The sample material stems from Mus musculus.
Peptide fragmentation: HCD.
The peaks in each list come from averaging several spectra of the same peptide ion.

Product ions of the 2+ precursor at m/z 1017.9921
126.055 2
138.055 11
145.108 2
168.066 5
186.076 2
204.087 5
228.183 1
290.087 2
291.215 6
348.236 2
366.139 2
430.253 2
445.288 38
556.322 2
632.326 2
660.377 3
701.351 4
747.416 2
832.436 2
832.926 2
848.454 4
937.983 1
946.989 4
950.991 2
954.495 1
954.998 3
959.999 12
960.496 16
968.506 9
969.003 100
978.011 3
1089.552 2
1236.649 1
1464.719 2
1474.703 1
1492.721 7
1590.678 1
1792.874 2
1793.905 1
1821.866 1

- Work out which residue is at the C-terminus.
  Lysine, symbol K.

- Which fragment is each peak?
  145.108 [intact tag] | 291.215 [y1] | 348.236 [y2] | 430.253 [b2] | 445.288 [y3] | 556.322 [y4-NH3] | 632.326 [b4] | 660.377 [y5] | 701.351 [b5-H3PO4] | 747.416 [y6] | 832.436 [y15-H3PO4^2] | 832.926 [y15-H3PO4^2 isotope] | 848.454 [y7] | 969.003 [precursor-H3PO4^2] | 1089.552 [b9-H3PO4] | 1236.649 [y11] | 1492.721 [b13-H3PO4] | 1590.678 [b13]

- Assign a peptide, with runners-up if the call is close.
  (+144.10)-ERAMS(+79.97)TTSVTSSQPGK(+144.10) (confidence 0.85); else (+144.10)-ERAMSTTS(+79.97)VTSSQPGK(+144.10) (confidence 0.05)
Same sequence; the site is what is uncertain.

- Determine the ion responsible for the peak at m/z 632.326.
  m/z 632.326, ion b4, the first 4 residues (ERAM), charge 1+.

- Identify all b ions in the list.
  b2, b4 and b13.